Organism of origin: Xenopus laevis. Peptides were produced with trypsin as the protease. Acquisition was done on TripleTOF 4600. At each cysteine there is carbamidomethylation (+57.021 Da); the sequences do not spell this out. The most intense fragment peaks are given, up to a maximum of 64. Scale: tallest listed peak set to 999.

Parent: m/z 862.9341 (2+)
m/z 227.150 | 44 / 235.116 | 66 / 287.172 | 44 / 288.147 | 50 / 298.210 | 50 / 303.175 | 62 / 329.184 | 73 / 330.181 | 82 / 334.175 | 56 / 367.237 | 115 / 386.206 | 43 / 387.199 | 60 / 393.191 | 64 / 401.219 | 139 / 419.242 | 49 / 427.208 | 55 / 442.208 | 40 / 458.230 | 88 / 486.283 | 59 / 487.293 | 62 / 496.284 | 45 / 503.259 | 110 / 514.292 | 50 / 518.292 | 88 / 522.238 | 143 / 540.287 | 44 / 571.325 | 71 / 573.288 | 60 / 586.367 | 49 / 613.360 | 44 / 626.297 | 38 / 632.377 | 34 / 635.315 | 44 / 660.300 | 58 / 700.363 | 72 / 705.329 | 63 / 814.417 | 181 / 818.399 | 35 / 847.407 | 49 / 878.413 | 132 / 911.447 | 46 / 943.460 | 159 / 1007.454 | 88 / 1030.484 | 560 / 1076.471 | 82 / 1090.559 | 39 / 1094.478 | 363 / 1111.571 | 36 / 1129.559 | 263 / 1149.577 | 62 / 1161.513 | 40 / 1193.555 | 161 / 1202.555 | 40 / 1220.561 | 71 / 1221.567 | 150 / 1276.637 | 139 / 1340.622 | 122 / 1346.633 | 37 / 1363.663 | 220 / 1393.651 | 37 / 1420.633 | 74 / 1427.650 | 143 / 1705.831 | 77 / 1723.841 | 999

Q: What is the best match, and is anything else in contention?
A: ALLSFVSENEIEAM(+15.99)R (99%)

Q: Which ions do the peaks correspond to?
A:
- 393.191: y3
- 522.238: y4
- 635.315: y5
- 878.413: y7
- 1007.454: y8
- 1094.478: y9
- 1193.555: y10
- 1340.622: y11
- 1427.650: y12
- 298.210: b3
- 1090.559: b10
- 571.325: y5-CH4SO
- 700.363: y6-CH4SO
- 943.460: y8-CH4SO
- 1030.484: y9-CH4SO
- 1076.471: y9-H2O
- 1129.559: y10-CH4SO
- 1363.663: y12-CH4SO
- 705.329: y12-H2O++
- 818.399: y14-H2O++
- 367.237: b4-H2O
- 514.292: b5-H2O
- 613.360: b6-H2O
- 334.175: internal SFV

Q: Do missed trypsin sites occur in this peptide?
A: No missed sites.

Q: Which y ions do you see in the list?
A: y3, y4, y5, y7, y8, y9, y10, y11 and y12.